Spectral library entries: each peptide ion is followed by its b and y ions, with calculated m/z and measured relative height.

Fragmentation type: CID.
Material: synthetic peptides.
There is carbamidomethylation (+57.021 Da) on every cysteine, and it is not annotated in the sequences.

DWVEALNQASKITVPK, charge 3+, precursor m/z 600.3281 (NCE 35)
productMz:244.166 h:11 assignment:y2
productMz:302.114 h:29 assignment:b2
productMz:343.234 h:4 assignment:y3
productMz:401.182 h:9 assignment:b3
productMz:444.282 h:5 assignment:y4
productMz:486.298 h:3 assignment:y9++
productMz:530.225 h:4 assignment:b4
productMz:543.319 h:10 assignment:y10++
productMz:557.366 h:6 assignment:y5
productMz:621.809 h:2 assignment:b11++
productMz:635.380 h:15 assignment:y12++
productMz:678.351 h:3 assignment:b12++
productMz:699.901 h:81 assignment:y13++
productMz:714.346 h:5 assignment:b6
productMz:728.875 h:4 assignment:b13++
productMz:749.435 h:100 assignment:y14++
productMz:772.493 h:4 assignment:y7
productMz:778.409 h:3 assignment:b14++
productMz:826.936 h:3 assignment:b15++
productMz:828.389 h:2 assignment:b7
productMz:842.475 h:3 assignment:y15++
productMz:843.530 h:4 assignment:y8
productMz:956.447 h:2 assignment:b8

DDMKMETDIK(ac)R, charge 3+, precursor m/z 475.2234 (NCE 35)
productMz:175.119 h:5 assignment:y1
productMz:229.658 h:6 assignment:y3++
productMz:231.061 h:23 assignment:b2
productMz:287.171 h:11 assignment:y4++
productMz:311.122 h:7 assignment:b5++
productMz:337.695 h:17 assignment:y5++
productMz:345.224 h:32 assignment:y2
productMz:362.102 h:7 assignment:b3
productMz:375.643 h:7 assignment:b6++
productMz:402.217 h:5 assignment:y6++
productMz:426.167 h:14 assignment:b7++
productMz:458.309 h:30 assignment:y3
productMz:467.737 h:5 assignment:y7++
productMz:483.681 h:3 assignment:b8++
productMz:490.197 h:2 assignment:b4
productMz:531.784 h:19 assignment:y8++
productMz:540.223 h:7 assignment:b9++
productMz:573.336 h:25 assignment:y4
productMz:597.305 h:100 assignment:y9++
productMz:621.237 h:4 assignment:b5
productMz:625.276 h:7 assignment:b10++
productMz:654.818 h:4 assignment:y10++
productMz:674.383 h:8 assignment:y5
productMz:750.280 h:9 assignment:b6
productMz:803.426 h:3 assignment:y6
productMz:851.327 h:3 assignment:b7
productMz:966.354 h:8 assignment:b8

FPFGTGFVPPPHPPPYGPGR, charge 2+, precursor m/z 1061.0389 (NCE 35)
productMz:586.304 h:2 assignment:y11++
productMz:607.287 h:2 assignment:b6
productMz:634.830 h:7 assignment:y12++
productMz:646.331 h:3 assignment:y6
productMz:684.365 h:2 assignment:y13++
productMz:689.851 h:2 assignment:b13++
productMz:743.383 h:4 assignment:y7
productMz:754.356 h:3 assignment:b7
productMz:786.904 h:1 assignment:b15++
productMz:836.933 h:12 assignment:y16++
productMz:840.436 h:61 assignment:y8
productMz:853.424 h:19 assignment:b8
productMz:865.444 h:8 assignment:y17++
productMz:938.978 h:5 assignment:y18++
productMz:950.477 h:2 assignment:b9
productMz:977.495 h:2 assignment:y9
productMz:987.505 h:3 assignment:y19++
productMz:1074.548 h:4 assignment:y10
productMz:1171.601 h:9 assignment:y11
productMz:1268.653 h:100 assignment:y12
productMz:1281.641 h:29 assignment:b12
productMz:1367.722 h:6 assignment:y13
productMz:1378.694 h:2 assignment:b13
productMz:1571.812 h:2 assignment:y15
productMz:1572.800 h:2 assignment:b15
productMz:1729.881 h:1 assignment:y17